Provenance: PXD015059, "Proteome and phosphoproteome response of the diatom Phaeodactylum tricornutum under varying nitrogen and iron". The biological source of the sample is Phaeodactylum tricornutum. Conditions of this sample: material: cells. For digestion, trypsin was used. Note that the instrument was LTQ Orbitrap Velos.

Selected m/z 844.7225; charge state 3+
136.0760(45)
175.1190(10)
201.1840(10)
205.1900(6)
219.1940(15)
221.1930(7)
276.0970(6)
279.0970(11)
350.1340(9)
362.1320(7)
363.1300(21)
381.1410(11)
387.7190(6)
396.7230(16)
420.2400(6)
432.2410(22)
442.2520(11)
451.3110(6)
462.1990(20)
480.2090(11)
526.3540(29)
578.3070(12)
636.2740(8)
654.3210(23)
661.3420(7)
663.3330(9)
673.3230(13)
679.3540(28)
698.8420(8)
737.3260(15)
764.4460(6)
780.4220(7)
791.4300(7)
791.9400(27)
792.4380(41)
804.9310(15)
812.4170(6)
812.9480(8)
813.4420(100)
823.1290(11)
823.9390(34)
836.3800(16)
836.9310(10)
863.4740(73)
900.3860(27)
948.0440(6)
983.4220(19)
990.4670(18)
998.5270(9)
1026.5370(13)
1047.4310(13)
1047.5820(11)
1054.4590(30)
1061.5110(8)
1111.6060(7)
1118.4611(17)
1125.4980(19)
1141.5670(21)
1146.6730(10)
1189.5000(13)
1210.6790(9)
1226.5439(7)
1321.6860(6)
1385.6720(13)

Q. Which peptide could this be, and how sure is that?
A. (+304.21)-SADTLAYDTTAAM(+15.99)YTM(+15.99)ENAR
Estimated probability: 99%

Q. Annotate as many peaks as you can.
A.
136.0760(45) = Y immonium
175.1190(10) = y1
201.1840(10) = ?
205.1900(6) = ?
219.1940(15) = ?
221.1930(7) = ?
276.0970(6) = ?
279.0970(11) = ?
350.1340(9) = AYD internal
362.1320(7) = ?
363.1300(21) = ?
381.1410(11) = ?
387.7190(6) = ?
396.7230(16) = ?
420.2400(6) = ?
432.2410(22) = ?
442.2520(11) = ?
451.3110(6) = ?
462.1990(20) = ?
480.2090(11) = ?
526.3540(29) = ?
578.3070(12) = b3
636.2740(8) = y5
654.3210(23) = ?
661.3420(7) = b4-H2O
663.3330(9) = ?
673.3230(13) = y6-CH4SO
679.3540(28) = b4
698.8420(8) = ?
737.3260(15) = y6
764.4460(6) = a5
780.4220(7) = ?
791.4300(7) = ?
791.9400(27) = ?
792.4380(41) = b5
804.9310(15) = ?
812.4170(6) = ?
812.9480(8) = ?
813.4420(100) = ?
823.1290(11) = ?
823.9390(34) = ?
836.3800(16) = ?
836.9310(10) = ?
863.4740(73) = b6
900.3860(27) = y7
948.0440(6) = ?
983.4220(19) = y8-CH4SO
990.4670(18) = ?
998.5270(9) = ?
1026.5370(13) = b7
1047.4310(13) = y8
1047.5820(11) = ?
1054.4590(30) = y9-CH4SO
1061.5110(8) = ?
1111.6060(7) = ?
1118.4611(17) = y9
1125.4980(19) = y10-CH4SO
1141.5670(21) = b8
1146.6730(10) = ?
1189.5000(13) = y10
1210.6790(9) = ?
1226.5439(7) = y11-CH4SO
1321.6860(6) = ?
1385.6720(13) = ?

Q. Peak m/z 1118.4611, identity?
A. m/z 1118.4611 is due to y9, that is, the last 9 residues (AMYTMENAR), charge 1+.

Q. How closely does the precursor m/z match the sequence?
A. The theoretical m/z is 844.7227, which gives an error of -0.2 ppm.

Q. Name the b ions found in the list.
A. b3, b4, b5, b6, b7 and b8.

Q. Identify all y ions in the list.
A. y1, y5, y6, y7, y8, y9 and y10.